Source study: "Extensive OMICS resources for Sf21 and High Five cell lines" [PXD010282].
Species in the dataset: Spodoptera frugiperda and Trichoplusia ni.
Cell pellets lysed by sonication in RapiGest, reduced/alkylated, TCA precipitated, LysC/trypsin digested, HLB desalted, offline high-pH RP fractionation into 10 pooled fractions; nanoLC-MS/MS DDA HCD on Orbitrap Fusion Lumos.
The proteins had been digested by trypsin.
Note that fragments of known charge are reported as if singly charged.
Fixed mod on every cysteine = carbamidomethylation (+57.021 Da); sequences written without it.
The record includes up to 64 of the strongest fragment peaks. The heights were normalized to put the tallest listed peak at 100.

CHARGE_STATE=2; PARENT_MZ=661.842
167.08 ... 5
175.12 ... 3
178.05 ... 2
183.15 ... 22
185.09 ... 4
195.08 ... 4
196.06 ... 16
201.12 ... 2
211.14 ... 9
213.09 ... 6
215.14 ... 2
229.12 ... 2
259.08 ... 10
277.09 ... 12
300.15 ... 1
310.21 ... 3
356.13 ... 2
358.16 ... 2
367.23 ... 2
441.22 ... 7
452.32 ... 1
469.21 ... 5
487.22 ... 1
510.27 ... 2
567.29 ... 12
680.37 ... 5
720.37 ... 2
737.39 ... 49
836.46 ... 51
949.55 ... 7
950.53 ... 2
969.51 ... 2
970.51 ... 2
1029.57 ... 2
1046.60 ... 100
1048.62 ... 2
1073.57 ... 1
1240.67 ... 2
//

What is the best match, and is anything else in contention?
EM(ox)PIVGLGTYAR
Conf.: secure
Competing matches: none in contention

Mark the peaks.
175.12: y1+
510.27: y4+
567.29: y5+
680.37: y6+
737.39: y7+
836.46: y8+
949.55: y9+
1046.60: y10+
277.09: b2+
487.22: b4+
720.37: y7-NH3+
1029.57: y10-NH3+
213.09: b2-CH4SO+
259.08: b2-H2O+
356.13: b3-H2O+
469.21: b4-H2O+
183.15: internal PI-CO
211.14: internal PI
310.21: internal PIV
367.23: internal PIVG

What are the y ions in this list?
y1, y4, y5, y6, y7, y8, y9 and y10.

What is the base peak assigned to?
What appears at m/z 1046.60 is y10+, namely the last 10 residues (PIVGLGTYAR), charge 1+.

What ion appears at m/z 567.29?
The ion at m/z 567.29 is y5+, corresponding to the last 5 residues (GTYAR), charge 1+.